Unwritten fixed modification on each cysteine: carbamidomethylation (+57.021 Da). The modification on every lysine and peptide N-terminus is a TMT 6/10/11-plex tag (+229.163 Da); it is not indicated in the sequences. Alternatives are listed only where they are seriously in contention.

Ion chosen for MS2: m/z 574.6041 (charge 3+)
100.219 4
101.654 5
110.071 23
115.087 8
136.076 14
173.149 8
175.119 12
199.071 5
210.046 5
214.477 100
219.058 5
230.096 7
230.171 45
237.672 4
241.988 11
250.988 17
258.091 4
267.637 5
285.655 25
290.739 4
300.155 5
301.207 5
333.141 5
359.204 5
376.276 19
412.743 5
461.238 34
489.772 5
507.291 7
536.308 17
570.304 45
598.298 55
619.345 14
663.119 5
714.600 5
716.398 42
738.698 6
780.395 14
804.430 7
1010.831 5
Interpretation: ACHPCSPM[Oxidation]CK (prob. 0.99)
Modifications: oxidation on M8
Chemical formula: C64[13C]8H118N18[15N]2O20S4
Calculated monoisotopic mass: 1720.7923 Da
Share of listed intensity explained: 51%
Bonds covered: 6 of 9
From protein: Receptor tyrosine-protein kinase erbB-2 (ERBB2, P04626)
Taxon: Homo sapiens
Order taken from the database: P4-S6, P7-M8
Fragment ions:
immonium H	110.071
cleaved tag	230.171
b1	301.207
y1	376.276
b2	461.238
y2	536.308
a3	570.304
b3	598.298
y3-64	619.345
y4-64	716.398
y4	780.395

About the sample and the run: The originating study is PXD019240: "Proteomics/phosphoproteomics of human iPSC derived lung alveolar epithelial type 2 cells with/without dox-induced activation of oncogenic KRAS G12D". The specimen is from Homo sapiens. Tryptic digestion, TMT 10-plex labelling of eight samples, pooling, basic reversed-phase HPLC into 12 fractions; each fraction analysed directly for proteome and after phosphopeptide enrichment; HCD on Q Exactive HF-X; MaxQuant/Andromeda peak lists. Recorded for this sample: strain: iPSC line with NKX2-1 GFP and SFTPC tdTomato reporters; material: iPSC-derived alveolar epithelial type 2 cells; genotype: doxycycline-inducible KRAS G12D in AAVS1; extract: whole proteome; tmt mix: doxycycline vs vehicle. The protein sample was treated with trypsin for digestion. Run on Q Exactive HF-X. Fragment peaks have been charge-reduced to 1+ wherever their charge could be determined.